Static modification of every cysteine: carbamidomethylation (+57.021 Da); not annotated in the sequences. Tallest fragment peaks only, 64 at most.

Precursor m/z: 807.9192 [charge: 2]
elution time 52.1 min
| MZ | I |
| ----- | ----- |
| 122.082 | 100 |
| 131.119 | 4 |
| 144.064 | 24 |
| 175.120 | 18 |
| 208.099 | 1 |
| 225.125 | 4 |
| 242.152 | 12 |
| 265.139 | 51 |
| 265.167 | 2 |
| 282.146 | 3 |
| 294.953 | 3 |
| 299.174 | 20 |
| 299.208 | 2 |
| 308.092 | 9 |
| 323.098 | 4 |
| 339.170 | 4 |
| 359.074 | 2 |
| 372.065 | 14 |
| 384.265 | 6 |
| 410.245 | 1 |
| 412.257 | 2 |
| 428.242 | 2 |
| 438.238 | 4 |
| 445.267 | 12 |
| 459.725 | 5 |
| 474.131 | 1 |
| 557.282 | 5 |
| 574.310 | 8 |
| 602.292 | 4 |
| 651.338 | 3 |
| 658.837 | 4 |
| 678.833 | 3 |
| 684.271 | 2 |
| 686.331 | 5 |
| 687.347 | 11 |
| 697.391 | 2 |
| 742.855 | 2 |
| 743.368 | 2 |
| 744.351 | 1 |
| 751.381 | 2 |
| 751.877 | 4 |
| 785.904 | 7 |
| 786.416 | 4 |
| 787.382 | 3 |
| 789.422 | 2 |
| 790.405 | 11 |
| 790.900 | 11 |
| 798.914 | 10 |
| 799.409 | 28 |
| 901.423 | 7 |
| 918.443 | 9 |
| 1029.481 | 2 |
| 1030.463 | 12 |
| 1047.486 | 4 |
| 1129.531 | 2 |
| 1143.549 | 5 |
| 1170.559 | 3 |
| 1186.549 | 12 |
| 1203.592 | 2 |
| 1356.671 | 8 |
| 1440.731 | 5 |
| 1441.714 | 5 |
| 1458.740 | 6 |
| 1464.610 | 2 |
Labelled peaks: y1 +R (175.120), y3 +NR (445.267), y4 +E (574.310), y7 +NTE (918.443), y7(2+) (459.725), y8 +E (1047.486), y10 +GV (1203.592), y10(2+) (602.292), y11(2+) +I (658.837), y12(2+) +G (687.347), y13(2+) +Q (751.381), b2 +LQ (242.152), b3 +G (299.174), b4 +I (412.257), b7 +GVE (697.391), b11 (1170.559), b13 +NR (1440.731), y3-NH3 (428.242), y4-NH3 (557.282), y5-NH3 (686.331), y6-NH3 (787.382), y7-NH3 (901.423), y8-H2O (1029.481), y8-NH3 (1030.463), y9-NH3 (1129.531), y10-NH3 (1186.549), y12-NH3 (1356.671), y12-NH3(2+) (678.833), y13-NH3(2+) (742.855), b2-NH3 (225.125), b3-NH3 (282.146), a4 (384.265), precursor-H2O(2+) (798.914), precursor-NH3(2+) (799.409)
Ranking:
1. LQGIGVENTEENRR, probability 0.99
Modifications: none
Chemical formula: C65H111N23O25
Monoisotopic mass: 1613.8121 Da
Mass error: +7.2 ppm
Organism: Ixodes scapularis

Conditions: Species in the dataset: Ixodes scapularis and Oryctolagus cuniculus. Enzymatic digestion was performed using trypsin. Acquisition was done on Q Exactive HF.